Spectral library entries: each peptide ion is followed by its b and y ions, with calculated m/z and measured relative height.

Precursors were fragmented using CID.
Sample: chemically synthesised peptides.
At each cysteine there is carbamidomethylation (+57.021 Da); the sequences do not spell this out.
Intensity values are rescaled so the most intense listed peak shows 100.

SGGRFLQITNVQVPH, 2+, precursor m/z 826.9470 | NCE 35
253.130	14	y2
352.198	3	y3
358.183	1	b4
454.253	1	y8++
480.257	3	y4
505.252	1	b5
518.283	1	y9++
537.788	1	b10++
579.325	5	y5
587.322	6	b11++
618.336	6	b6
648.359	1	y11++
651.352	5	b12++
693.368	6	y6
700.886	10	b13++
726.410	4	y12++
746.394	7	b7
749.412	7	b14++
754.920	5	y13++
783.431	8	y14++
794.416	15	y7
859.478	10	b8
907.500	3	y8
960.526	7	b9
1035.558	2	y9
1074.569	5	b10
1148.642	1	y10
1173.637	11	b11
1295.711	1	y11
1301.696	11	b12
1400.765	100	b13
1497.817	5	b14

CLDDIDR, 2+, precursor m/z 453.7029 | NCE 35
175.119	6	y1
274.122	18	b2
290.146	9	y2
317.146	1	y5++
373.688	2	y6++
389.149	9	b3
403.230	11	y3
504.176	7	b4
518.257	17	y4
617.260	2	b5
633.284	100	y5
732.287	4	b6
746.368	4	y6

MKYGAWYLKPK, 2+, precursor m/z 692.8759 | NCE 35
244.166	20	y2
260.143	16	b2
276.136	1	b5++
369.176	1	b6++
372.261	11	y3
423.206	19	b3
453.266	1	y7++
480.228	3	b4
485.345	8	y4
507.249	1	b8++
551.265	13	b5
563.308	22	y9++
571.297	3	b9++
619.823	8	b10++
627.356	27	y10++
648.408	26	y5
737.344	13	b6
834.487	32	y6
900.407	13	b7
905.524	12	y7
962.546	50	y8
1013.491	36	b8
1125.609	100	y9
1141.586	59	b9
1238.639	2	b10
1253.704	4	y10